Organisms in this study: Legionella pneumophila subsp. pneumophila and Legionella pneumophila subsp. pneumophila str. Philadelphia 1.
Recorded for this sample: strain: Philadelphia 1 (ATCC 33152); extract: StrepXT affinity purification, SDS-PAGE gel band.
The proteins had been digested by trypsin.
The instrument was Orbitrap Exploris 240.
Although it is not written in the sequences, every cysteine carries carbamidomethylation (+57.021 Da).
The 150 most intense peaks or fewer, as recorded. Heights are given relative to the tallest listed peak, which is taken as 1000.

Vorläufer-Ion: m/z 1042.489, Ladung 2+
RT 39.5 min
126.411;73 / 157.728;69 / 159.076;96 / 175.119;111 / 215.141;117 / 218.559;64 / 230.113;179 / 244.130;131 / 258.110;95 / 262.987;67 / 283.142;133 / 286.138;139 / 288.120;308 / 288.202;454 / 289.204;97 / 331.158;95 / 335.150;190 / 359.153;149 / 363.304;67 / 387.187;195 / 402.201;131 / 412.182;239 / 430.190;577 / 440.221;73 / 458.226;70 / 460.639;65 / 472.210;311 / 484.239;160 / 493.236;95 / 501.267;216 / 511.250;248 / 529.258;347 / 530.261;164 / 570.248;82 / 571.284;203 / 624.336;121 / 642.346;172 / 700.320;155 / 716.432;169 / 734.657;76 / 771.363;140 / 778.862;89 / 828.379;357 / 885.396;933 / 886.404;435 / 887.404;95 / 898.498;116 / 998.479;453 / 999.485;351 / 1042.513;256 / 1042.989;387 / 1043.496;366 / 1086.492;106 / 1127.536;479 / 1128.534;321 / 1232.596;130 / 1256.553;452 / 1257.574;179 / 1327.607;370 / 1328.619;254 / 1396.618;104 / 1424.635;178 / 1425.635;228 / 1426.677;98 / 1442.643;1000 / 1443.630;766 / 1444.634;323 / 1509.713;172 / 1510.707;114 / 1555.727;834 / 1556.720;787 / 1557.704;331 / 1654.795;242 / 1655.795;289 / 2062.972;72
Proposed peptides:
  AATGEVIS(+27.99)AEELGGAEVHCR - 0.90
Calculated monoisotopic mass: 2082.9640 Da
Cleavages seen: 16 of 19
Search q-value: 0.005
From protein: Propionyl CoA carboxylase beta subunit (lpg1827, Q5ZUH1)
Stretches of unproven order: A1-T3, G4-E5
Peak identities:
159.08  int TG
175.12  y1
230.11  int ATG
244.13  b3
258.11  int GAE
283.14  b4-H2O
286.14  int GEV
288.12  int TGE
335.15  y2
387.19  int TGEV
402.20  a5
412.18  b5-H2O
430.19  b5
472.21  y3
501.27  a6
511.25  b6-H2O
529.26  b6
530.26  b6 13C
571.28  y4
624.34  b7-H2O
642.35  b7
700.32  y5
771.36  y6
828.38  y7
885.40  y8
886.40  y8 13C
887.40  y8 13C2
998.48  y9
999.49  y9 13C
1086.49  b11
1127.54  y10
1128.53  y10 13C
1256.55  y11
1327.61  y12
1328.62  y12 13C
1424.64  y13-H2O
1425.64  y13-NH3
1442.64  y13
1555.73  y14
1556.72  y14 13C
1654.80  y15
1655.80  y15 13C